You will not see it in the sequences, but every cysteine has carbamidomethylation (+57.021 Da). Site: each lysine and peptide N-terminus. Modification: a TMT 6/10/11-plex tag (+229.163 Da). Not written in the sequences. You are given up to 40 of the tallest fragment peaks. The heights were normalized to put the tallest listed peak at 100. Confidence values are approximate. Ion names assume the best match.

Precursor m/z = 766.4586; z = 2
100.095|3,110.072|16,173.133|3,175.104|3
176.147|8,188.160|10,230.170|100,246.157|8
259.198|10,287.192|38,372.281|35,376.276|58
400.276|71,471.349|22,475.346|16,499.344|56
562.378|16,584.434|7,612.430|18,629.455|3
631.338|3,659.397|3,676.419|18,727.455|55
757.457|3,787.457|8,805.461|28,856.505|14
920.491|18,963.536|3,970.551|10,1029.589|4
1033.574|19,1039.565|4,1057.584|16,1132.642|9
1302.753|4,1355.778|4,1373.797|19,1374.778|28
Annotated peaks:
m/z 230.170: tag ion
m/z 259.198: a1
m/z 287.192: b1
m/z 372.281: a2
m/z 376.276: y1
m/z 400.276: b2
m/z 471.349: a3
m/z 475.346: y2
m/z 499.344: b3
m/z 562.378: y3
m/z 584.434: a4
m/z 612.430: b4
m/z 659.397: y4-17
m/z 676.419: y4
m/z 727.455: b5
m/z 757.457: prec-18(2+)
m/z 787.457: y5-18
m/z 805.461: y5
m/z 856.505: b6
m/z 920.491: y6
m/z 970.551: b7
m/z 1033.574: y7
m/z 1039.565: b8-18
m/z 1057.584: b8
m/z 1132.642: y8
Matches:
* GLVLDENSVK (prob. 99%)
Mods: only the fixed ones
Elemental formula: C62[13C]8H120N14[15N]2O21
Calculated monoisotopic mass: 1530.9023 Da
Precursor mass error: +0.2 ppm
Matched intensity: 85%
Cleavages seen: 9 of 9
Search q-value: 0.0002
Protein match: Extracellular matrix organizing protein FRAS1 (FRAS1, Q86XX4)
Position in protein: 2207-2216
Taxon: Homo sapiens
Observed mass: 1530.903 Da

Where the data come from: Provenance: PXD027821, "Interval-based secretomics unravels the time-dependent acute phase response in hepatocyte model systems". Species of origin: Homo sapiens. Recorded for this sample: material: secretome (cell culture supernatant). The peptides result from digestion with trypsin. Note that the instrument was Q Exactive.